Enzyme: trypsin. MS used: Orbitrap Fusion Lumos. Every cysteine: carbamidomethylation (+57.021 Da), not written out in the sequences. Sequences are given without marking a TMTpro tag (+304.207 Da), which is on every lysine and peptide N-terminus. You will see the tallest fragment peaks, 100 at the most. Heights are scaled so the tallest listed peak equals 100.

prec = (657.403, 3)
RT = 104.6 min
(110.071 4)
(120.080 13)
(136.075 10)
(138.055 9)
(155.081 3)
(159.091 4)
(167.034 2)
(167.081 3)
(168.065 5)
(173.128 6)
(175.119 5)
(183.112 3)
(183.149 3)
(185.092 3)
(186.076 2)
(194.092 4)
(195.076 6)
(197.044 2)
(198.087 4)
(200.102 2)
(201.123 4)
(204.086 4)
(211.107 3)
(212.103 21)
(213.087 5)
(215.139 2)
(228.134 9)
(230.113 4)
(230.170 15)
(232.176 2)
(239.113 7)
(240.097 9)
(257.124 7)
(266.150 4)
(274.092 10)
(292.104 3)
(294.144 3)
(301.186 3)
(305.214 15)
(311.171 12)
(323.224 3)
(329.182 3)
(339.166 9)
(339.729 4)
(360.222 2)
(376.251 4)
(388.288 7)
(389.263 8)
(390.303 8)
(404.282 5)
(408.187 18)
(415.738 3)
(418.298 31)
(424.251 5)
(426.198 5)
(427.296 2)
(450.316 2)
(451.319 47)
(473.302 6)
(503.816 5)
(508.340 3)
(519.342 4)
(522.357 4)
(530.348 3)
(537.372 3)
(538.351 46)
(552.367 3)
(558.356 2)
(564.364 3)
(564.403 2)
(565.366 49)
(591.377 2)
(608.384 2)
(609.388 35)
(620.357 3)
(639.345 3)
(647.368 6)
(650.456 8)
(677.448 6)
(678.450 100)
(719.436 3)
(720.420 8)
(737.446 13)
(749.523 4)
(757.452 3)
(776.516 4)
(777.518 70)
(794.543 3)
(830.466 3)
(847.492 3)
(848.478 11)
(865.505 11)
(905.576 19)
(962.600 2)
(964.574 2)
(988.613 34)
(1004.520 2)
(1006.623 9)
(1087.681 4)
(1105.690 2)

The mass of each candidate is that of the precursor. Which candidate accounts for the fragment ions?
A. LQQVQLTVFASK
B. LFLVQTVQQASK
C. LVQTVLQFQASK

B. Matches among the b and y ions: 4 for A, 13 for B and 5 for C.

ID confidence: very high
Fragment matches: 120.080 [immonium F]; 173.128 [int TV-CO]; 183.112 [int TV-H2O]; 200.102 [int QA]; 201.123 [int TV]; 212.103 [int QT-H2O]; 228.134 [int VQ]; 230.113 [int QT]; 257.124 [int QQ]; 305.214 [tag ion]; 311.171 [int VQT-H2O]; 329.182 [int VQT]; 360.222 [y4-H2O++]; 390.303 [a1]; 418.298 [b1]; 424.251 [y5-H2O++]; 451.319 [y1]; 537.372 [a2]; 538.351 [y2]; 565.366 [b2]; 591.377 [y3-H2O]; 609.388 [y3]; 650.456 [a3]; 678.450 [b3]; 719.436 [y4-H2O]; 720.420 [y4-NH3]; 737.446 [y4]; 749.523 [a4]; 777.518 [b4]; 847.492 [y5-H2O]; 848.478 [y5-NH3]; 865.505 [y5]; 905.576 [b5]; 964.574 [y6]; 988.613 [b6-H2O]; 1006.623 [b6]; 1087.681 [b7-H2O]; 1105.690 [b7]